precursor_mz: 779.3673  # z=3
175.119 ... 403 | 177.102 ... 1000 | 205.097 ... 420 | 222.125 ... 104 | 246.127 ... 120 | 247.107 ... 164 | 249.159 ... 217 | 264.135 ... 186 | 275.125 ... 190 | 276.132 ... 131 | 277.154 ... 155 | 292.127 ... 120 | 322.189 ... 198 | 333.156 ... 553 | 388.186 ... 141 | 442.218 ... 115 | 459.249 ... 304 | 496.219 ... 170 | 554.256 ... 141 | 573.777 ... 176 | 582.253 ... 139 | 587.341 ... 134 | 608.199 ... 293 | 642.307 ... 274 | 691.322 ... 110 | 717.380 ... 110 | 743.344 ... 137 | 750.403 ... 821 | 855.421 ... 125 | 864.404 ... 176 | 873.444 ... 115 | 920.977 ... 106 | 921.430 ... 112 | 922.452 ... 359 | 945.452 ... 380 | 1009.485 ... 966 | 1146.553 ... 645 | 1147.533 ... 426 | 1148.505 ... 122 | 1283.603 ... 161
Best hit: GFQYILESDHHSGDYKHFR
Assignment confidence: almost certain, 99%
Elemental formula: C106H146N30O31 | Bond coverage: 14 of 18 | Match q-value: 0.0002 | Measured neutral mass: 2335.080 Da
Matched peaks: 175.119 y1 | 177.102 a2 | 205.097 b2 | 249.159 int YI-CO | 264.135 int QY-CO | 275.125 int HH | 276.132 int FQ | 277.154 int YI | 292.127 int QY | 322.189 y2 | 333.156 b3 | 442.218 y3-NH3 | 459.249 y3 | 496.219 b4 | 573.777 y9^2+ | 587.341 y4 | 642.307 y10^2+ | 743.344 y12^2+ | 750.403 y5 | 864.404 y14^2+ | 921.430 b8-NH3 | 922.452 y7 | 1009.485 y8 | 1146.553 y9 | 1283.603 y10

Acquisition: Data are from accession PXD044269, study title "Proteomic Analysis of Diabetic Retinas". organism=Mus musculus. Experimental condition: strain: C57BL/6J; material: retina; extract: global proteome (no glycan enrichment). Digestion was done with trypsin. These are HCD spectra acquired on LTQ Orbitrap Velos.